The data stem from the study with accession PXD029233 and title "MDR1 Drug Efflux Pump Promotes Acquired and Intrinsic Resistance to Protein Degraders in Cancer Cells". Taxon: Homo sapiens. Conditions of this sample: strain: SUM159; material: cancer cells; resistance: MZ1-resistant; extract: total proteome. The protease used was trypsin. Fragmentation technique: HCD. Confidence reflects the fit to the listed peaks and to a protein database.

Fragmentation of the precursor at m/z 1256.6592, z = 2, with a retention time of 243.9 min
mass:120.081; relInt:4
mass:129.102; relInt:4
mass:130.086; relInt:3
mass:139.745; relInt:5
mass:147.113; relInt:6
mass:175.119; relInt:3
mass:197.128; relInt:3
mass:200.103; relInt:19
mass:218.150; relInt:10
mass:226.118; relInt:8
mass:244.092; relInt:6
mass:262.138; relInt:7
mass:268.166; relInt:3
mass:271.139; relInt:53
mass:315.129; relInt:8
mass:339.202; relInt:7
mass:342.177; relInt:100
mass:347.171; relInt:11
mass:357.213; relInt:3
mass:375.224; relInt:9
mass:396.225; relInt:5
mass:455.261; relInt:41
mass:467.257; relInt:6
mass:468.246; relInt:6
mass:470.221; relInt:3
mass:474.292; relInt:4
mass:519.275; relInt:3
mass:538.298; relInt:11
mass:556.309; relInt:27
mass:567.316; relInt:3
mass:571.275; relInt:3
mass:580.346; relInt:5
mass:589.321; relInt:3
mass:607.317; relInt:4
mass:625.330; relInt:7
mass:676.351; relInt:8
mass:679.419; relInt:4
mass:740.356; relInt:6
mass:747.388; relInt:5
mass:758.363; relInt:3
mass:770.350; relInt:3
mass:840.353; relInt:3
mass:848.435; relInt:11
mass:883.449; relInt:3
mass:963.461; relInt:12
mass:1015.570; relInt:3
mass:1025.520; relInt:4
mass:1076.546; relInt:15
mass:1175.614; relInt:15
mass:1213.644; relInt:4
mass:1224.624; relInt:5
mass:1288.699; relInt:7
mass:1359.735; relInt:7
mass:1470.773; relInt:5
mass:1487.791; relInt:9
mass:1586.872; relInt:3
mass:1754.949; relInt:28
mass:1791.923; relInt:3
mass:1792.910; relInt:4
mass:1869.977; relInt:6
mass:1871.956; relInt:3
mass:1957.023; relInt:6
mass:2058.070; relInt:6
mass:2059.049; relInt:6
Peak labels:
y1-H2O	129.102
y1-NH3	130.086
y1	147.113
b2	200.103
y2	262.138
int(PAV)	268.166
b3	271.139
b4	342.177
y3-H2O	357.213
y3	375.224
int(PAVQ)	396.225
b5	455.261
int(PAVQA)	467.257
y4	474.292
b6-H2O	538.298
b6	556.309
int(PAVQAI)	580.346
y5	589.321
b7-H2O	625.330
y6	676.351
b8-H2O	740.356
y7	747.388
b8	758.363
y8	848.435
y9	963.461
b11	1025.520
y10	1076.546
y11	1175.614
b13	1224.624
y12	1288.699
y13	1359.735
y14-NH3	1470.773
y14	1487.791
y15	1586.872
y17	1754.949
y18	1869.977
y19	1957.023
y20	2058.070
Suggested sequence: (carb)-GVAALTSDPAVQAIVLDTASDVLDK (confidence 90%)
Modifications: carbamylation on the N-terminus
Chemical formula: C108H182N28O40
Precursor mass error: -1.2 ppm
Matched intensity: 80%
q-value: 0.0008
Source protein: Talin-1 (TLN1, Q9Y490)
Precursor neutral mass: 2511.304 Da
Residues the ladder does not order: G1-V2, P9-A10